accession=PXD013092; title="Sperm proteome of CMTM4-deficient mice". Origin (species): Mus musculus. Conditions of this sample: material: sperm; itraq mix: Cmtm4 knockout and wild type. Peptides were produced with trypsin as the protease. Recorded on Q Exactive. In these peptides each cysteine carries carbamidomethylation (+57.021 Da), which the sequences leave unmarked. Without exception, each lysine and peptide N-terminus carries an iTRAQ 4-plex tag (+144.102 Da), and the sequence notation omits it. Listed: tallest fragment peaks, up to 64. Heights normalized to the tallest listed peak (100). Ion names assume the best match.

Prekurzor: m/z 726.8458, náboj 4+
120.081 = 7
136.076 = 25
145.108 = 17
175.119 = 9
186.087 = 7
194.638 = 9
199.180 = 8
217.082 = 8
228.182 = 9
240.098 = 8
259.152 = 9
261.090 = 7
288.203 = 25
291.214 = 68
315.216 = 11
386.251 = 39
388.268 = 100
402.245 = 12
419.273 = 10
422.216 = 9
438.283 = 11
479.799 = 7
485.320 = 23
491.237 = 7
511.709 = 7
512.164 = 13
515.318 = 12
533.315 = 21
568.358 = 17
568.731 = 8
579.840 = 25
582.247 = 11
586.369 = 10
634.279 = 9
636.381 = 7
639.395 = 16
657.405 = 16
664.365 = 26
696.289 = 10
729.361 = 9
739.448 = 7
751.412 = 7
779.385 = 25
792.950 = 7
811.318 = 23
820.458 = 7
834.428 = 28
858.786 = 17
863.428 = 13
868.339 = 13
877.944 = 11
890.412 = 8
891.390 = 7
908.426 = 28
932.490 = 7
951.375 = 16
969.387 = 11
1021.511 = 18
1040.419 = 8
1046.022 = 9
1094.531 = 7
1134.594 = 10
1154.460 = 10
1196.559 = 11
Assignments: [(291.214, "y1 +K"), (419.273, "y2 +Q"), (533.315, "y3 +N"), (664.365, "y4 +M"), (779.385, "y5 +D"), (908.426, "y6 +E"), (1021.511, "y7 +I"), (1134.594, "y8 +L"), (259.152, "b1 +N"), (422.216, "b2 +Y"), (582.247, "b3 +C"), (696.289, "b4 +N"), (811.318, "b5 +D"), (868.339, "b6 +G"), (969.387, "b7 +T"), (1040.419, "b8 +A"), (1154.460, "b9 +N"), (402.245, "y2-17"), (890.412, "y6-18"), (891.390, "y6-17"), (951.375, "b7-18"), (136.076, "imm Y"), (145.108, "tag ion")]
Matches:
1) NYCNDGTANLDTSSILIEDMNQK (confidence 0.99)
Calculated mass: 2903.3521 Da; Precursor mass error: +0.7 ppm; Cleavages seen: 17 of 22; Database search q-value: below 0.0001; Organism: Mus musculus